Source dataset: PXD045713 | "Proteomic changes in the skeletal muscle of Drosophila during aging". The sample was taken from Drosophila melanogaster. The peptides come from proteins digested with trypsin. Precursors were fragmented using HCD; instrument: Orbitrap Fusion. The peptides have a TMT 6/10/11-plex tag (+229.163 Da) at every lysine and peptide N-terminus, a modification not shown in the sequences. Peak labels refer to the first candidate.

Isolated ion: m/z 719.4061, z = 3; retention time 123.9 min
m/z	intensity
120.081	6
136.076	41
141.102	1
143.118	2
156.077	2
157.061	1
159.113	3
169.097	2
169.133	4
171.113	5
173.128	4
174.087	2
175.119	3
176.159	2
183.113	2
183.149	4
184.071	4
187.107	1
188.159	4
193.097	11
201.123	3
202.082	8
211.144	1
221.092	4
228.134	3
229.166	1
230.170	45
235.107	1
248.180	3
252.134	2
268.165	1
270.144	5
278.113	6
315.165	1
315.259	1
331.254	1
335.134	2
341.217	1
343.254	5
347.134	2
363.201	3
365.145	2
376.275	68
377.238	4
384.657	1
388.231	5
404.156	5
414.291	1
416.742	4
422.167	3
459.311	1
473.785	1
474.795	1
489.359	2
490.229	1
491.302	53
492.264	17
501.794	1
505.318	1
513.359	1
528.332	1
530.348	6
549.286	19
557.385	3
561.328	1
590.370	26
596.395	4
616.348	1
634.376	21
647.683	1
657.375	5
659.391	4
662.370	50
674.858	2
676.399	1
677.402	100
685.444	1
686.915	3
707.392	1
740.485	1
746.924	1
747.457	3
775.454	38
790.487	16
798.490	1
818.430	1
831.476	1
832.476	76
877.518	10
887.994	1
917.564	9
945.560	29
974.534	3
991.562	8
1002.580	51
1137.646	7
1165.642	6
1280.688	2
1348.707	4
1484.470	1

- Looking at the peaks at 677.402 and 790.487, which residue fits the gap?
  A gap of 113.085 fits leucine or isoleucine (L/I), residue mass 113.084.

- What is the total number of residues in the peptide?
  The peptide is 16 residues long.

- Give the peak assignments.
  376.275 y1, 491.302 y2, 590.370 y3, 677.402 y4, 790.487 y5, 877.518 y6, 991.562 y7, 377.238 b1, 492.264 b2, 549.286 b3, 662.370 b4, 775.454 b5, 832.476 b6, 945.560 b7, 1002.580 b8, 1165.642 b9, 659.391 y4-H2O, 974.534 y7-NH3, 1348.707 b11-H2O, 634.376 a4, 747.457 a5, 917.564 a7, 1137.646 a9, 143.118 int(GI-CO), 159.113 int(SV-CO), 169.097 int(SV-H2O), 171.113 int(GI), 173.128 int(SI-CO), 174.087 int(NS-CO), 183.113 int(SI-H2O), 184.071 int(NS-H2O), 187.107 int(SV), 193.097 int(GY-CO), 201.123 int(SI), 202.082 int(NS), 221.092 int(GY), 228.134 int(GLG), 278.113 int(YN), 315.165 int(NSI), 335.134 int(GYN), 341.217 int(GILG), 347.134 int(YNS-H2O), 365.145 int(YNS), 422.167 int(GYNS), 120.081 Imm-F, 136.076 Imm-Y, 230.170 whole tag

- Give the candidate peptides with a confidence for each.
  {"FDGILGLGYNSISVDK": 0.99}